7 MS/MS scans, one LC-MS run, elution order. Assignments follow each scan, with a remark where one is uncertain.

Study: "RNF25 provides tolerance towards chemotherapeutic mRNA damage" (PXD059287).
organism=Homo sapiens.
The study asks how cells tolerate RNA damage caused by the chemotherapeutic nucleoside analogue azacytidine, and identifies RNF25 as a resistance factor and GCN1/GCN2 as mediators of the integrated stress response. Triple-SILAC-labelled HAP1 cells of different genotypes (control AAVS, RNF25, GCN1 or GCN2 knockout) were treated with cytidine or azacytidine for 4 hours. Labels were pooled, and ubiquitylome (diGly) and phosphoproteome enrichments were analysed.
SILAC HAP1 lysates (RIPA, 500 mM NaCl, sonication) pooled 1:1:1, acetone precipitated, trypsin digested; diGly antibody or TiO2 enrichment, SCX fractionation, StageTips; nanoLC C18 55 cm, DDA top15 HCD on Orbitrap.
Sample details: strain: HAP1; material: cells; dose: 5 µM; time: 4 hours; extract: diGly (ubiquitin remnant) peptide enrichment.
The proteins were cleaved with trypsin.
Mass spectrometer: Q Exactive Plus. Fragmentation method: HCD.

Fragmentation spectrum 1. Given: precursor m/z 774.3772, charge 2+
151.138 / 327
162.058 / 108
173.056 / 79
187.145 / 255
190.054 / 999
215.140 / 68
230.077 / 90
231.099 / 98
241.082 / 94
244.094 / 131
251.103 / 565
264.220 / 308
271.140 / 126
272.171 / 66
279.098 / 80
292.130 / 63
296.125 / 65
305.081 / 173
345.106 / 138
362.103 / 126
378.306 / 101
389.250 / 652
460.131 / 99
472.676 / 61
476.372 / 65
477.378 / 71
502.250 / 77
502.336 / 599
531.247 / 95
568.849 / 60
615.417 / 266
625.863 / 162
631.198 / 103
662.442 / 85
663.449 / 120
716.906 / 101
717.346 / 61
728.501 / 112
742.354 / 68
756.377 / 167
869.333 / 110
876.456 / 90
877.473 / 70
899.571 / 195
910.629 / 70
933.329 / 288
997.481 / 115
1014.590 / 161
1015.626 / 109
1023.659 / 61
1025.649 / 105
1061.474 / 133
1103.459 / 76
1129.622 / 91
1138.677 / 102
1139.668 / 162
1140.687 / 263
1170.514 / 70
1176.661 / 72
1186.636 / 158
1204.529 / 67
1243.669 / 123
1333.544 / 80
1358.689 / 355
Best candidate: (+42.01)-M(+15.99)DGGDDGNLIIK(+114.04)K
Probability: 75%
Other candidates: (+42.01)-M(+15.99)DGGDDGNLIIKK(+114.04), probability 25%
The peaks do not settle the modification site.
Assigned peaks, assuming the first: 162.058 [a1] | 173.056 [int(DG)] | 190.054 [b1] | 230.077 [int(DGG)] | 241.082 [b2-CH4SO] | 305.081 [b2] | 345.106 [int(DGGD)] | 362.103 [b3] | 389.250 [y2] | 502.336 [y3] | 615.417 [y4] | 728.501 [y5] | 869.333 [b9-CH4SO] | 899.571 [y7] | 933.329 [b9] | 1014.590 [y8] | 1129.622 [y9] | 1186.636 [y10] | 1243.669 [y11] | 1358.689 [y12]

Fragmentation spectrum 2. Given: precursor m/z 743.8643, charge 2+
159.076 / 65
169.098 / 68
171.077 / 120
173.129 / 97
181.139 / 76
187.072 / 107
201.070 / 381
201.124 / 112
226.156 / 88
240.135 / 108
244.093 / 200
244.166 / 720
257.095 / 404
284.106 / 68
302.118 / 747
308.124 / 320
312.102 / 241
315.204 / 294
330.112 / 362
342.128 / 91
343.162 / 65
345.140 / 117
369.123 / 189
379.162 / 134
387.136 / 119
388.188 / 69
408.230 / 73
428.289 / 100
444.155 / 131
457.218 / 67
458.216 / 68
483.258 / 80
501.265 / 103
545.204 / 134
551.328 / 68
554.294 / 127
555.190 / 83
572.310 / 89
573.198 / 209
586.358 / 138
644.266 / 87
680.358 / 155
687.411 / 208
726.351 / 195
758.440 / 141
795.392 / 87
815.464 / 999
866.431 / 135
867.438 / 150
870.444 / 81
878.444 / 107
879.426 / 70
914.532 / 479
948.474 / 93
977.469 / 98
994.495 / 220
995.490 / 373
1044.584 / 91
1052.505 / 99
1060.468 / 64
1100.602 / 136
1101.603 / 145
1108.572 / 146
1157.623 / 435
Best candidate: C[+125.0477]TGGEVGATSALAPK
Probability: 90%
Assigned peaks: 159.076 [int(TG)] | 169.098 [int(AP)] | 187.072 [int(GE)] | 201.070 [a1] | 226.156 [y2-H2O] | 244.093 [int(GGE)] | 244.166 [y2] | 302.118 [a2] | 312.102 [b2-H2O] | 315.204 [y3] | 330.112 [b2] | 343.162 [int(GGEV)] | 345.140 [int(TGGE)] | 369.123 [b3-H2O] | 387.136 [b3] | 408.230 [y9^2] | 428.289 [y4] | 444.155 [b4] | 545.204 [a5] | 555.190 [b5-H2O] | 573.198 [b5] | 586.358 [y6] | 687.411 [y7] | 758.440 [y8] | 815.464 [y9] | 914.532 [y10] | 1100.602 [y12] | 1101.603 [y12 isotope] | 1157.623 [y13]

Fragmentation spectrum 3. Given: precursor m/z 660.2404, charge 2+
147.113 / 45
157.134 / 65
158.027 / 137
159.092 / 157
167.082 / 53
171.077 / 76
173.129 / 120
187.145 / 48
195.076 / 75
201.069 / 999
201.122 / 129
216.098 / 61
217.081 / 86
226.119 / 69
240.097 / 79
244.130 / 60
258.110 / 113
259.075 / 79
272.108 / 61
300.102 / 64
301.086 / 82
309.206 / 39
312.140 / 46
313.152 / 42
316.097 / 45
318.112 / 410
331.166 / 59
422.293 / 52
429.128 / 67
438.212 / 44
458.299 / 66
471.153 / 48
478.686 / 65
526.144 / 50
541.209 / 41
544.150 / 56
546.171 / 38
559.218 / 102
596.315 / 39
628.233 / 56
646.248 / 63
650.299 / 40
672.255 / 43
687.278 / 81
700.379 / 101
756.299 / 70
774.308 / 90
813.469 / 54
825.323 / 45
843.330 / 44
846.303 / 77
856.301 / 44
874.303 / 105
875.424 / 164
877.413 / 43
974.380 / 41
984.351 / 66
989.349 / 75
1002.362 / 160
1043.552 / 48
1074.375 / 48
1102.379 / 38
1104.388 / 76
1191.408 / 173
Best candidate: GASDKC[+125.0477]SC[+125.0477]C[+125.0477]A
Probability: 90%
Assigned peaks: 216.098 [b3] | 300.102 [y2-H2O] | 318.112 [y2] | 526.144 [int(C[+125.0477]SC[+125.0477]-H2O)] | 544.150 [int(C[+125.0477]SC[+125.0477])] | 546.171 [y3] | 559.218 [int(SDKC[+125.0477])] | 687.278 [b6] | 756.299 [b7-H2O] | 774.308 [b7] | 984.351 [b8-H2O] | 989.349 [y6] | 1002.362 [b8] | 1104.388 [y7] | 1191.408 [y8]

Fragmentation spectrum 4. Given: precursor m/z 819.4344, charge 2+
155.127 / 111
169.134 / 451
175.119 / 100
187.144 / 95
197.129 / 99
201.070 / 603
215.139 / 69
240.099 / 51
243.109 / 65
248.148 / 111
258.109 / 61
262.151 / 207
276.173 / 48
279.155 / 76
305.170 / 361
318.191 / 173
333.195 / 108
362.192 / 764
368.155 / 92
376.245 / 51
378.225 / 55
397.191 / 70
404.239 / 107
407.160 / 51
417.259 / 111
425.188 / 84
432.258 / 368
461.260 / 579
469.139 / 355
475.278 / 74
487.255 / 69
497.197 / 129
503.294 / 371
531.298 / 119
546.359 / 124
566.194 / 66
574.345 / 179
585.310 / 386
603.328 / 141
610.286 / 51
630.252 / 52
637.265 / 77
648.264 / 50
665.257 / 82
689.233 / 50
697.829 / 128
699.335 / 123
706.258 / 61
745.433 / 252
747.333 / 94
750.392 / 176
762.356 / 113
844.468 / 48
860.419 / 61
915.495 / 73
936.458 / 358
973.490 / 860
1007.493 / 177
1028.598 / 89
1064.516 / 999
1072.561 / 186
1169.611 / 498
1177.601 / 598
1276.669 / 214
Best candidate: (-17.03)-QQQEILAAKPWTK(+114.04)
Probability: 85%
Other candidates: (-17.03)-QQQEILAAK(+114.04)PWTK, probability 5%
The peaks do not settle the modification site.
Mods: cyclisation to pyroglutamate on the N-terminus and a diglycine remnant of ubiquitin on K13
Assigned peaks, assuming the first: 240.099 [b2] | 368.155 [b3] | 497.197 [b4] | 610.286 [b5] | 844.468 [y6] | 915.495 [y7] | 1028.598 [y8] | 1072.561 [b10-H2O] | 1276.669 [b11]

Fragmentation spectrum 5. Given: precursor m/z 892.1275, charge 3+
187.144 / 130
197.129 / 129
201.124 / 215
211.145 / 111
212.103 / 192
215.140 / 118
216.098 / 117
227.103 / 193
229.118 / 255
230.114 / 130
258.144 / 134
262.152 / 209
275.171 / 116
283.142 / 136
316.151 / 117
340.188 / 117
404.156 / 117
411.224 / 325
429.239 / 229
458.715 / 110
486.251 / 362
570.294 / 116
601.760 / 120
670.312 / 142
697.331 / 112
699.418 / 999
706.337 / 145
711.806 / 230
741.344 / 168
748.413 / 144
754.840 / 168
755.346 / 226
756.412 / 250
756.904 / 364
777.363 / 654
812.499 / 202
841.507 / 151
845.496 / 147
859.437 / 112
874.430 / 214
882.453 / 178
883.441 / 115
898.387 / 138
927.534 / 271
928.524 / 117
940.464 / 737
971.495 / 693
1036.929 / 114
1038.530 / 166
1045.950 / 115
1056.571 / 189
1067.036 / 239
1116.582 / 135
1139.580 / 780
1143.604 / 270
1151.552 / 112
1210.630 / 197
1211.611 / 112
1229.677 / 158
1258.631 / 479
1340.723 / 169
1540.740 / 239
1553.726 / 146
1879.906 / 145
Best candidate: LDVTLGPVPEIGGSEAPAPQNK(+114.04)DQK
Probability: 85%
Mods: a diglycine remnant of ubiquitin on K22
Assigned peaks: 201.124 [a2] | 229.118 [b2] | 258.144 [y2-NH3] | 275.171 [y2] | 316.151 [int(DVT)] | 340.188 [int(PEI)] | 411.224 [b4-H2O] | 429.239 [b4] | 486.251 [y7^2] | 570.294 [y9^2] | 697.331 [int(PQNK(+114.04)D)] | 874.430 [y6] | 940.464 [y17^2] | 971.495 [y7] | 1038.530 [y19^2] | 1067.036 [y20^2] | 1139.580 [y9] | 1210.630 [y10] | 1540.740 [y14] | 1879.906 [y17]

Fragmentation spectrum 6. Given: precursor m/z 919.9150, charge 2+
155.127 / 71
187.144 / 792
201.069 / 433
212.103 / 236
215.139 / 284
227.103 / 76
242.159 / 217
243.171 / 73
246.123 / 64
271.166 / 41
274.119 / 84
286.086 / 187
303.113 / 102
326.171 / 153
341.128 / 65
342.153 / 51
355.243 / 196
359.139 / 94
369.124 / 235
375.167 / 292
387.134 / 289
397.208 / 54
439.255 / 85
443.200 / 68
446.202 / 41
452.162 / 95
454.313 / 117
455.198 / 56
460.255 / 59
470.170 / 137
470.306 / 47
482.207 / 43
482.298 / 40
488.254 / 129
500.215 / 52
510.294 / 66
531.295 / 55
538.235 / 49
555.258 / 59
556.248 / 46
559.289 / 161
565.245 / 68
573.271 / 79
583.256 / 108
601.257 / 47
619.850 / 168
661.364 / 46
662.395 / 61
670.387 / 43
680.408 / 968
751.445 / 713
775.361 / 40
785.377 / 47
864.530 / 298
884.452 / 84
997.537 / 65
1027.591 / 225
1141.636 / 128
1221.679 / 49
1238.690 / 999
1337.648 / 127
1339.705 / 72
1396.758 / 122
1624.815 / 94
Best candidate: SWC[+125.0477]PDC[+125.0477]VQAEPVVR
Probability: 90%
Assigned peaks: 246.123 [a2] | 274.119 [b2] | 355.243 [y3-H2O] | 470.306 [y4] | 670.387 [y6] | 1337.648 [y11]

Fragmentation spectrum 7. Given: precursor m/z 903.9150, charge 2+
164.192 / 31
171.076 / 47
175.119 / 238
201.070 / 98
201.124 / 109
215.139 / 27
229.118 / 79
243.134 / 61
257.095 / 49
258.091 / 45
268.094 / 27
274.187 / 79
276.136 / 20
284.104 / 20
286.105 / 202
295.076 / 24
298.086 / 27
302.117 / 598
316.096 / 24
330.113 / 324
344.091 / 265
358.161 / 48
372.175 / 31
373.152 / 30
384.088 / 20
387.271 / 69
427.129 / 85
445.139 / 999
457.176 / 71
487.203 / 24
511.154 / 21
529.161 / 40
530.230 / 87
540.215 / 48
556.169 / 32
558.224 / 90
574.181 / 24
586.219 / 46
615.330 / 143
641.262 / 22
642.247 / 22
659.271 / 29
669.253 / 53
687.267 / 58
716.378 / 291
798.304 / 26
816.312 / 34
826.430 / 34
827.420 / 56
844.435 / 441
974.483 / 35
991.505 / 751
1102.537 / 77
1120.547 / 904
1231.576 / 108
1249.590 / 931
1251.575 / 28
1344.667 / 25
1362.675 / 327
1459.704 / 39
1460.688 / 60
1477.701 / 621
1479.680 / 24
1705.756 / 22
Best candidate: TC[+125.0477]DLEEFQTC[+125.0477]LVR
Probability: 90%
Assigned peaks: 175.119 [y1] | 201.124 [int(DL-CO)] | 215.139 [int(LE-CO)] | 229.118 [int(DL)] | 243.134 [int(LE)] | 274.187 [y2] | 276.136 [int(FQ)] | 302.117 [a2] | 316.096 [int(C[+125.0477]D-CO)] | 330.113 [b2] | 344.091 [int(C[+125.0477]D)] | 358.161 [int(DLE)] | 372.175 [int(LEE)] | 387.271 [y3] | 427.129 [b3-H2O] | 445.139 [b3] | 457.176 [int(C[+125.0477]DL)] | 487.203 [int(DLEE)] | 530.230 [a4] | 540.215 [b4-H2O] | 558.224 [b4] | 586.219 [int(C[+125.0477]DLE)] | 615.330 [y4] | 659.271 [a5] | 669.253 [b5-H2O] | 687.267 [b5] | 716.378 [y5] | 798.304 [b6-H2O] | 816.312 [b6] | 826.430 [y6-H2O] | 844.435 [y6] | 974.483 [y7-NH3] | 991.505 [y7] | 1102.537 [y8-H2O] | 1120.547 [y8] | 1231.576 [y9-H2O] | 1249.590 [y9] | 1344.667 [y10-H2O] | 1362.675 [y10] | 1459.704 [y11-H2O] | 1460.688 [y11-NH3] | 1477.701 [y11] | 1705.756 [y12]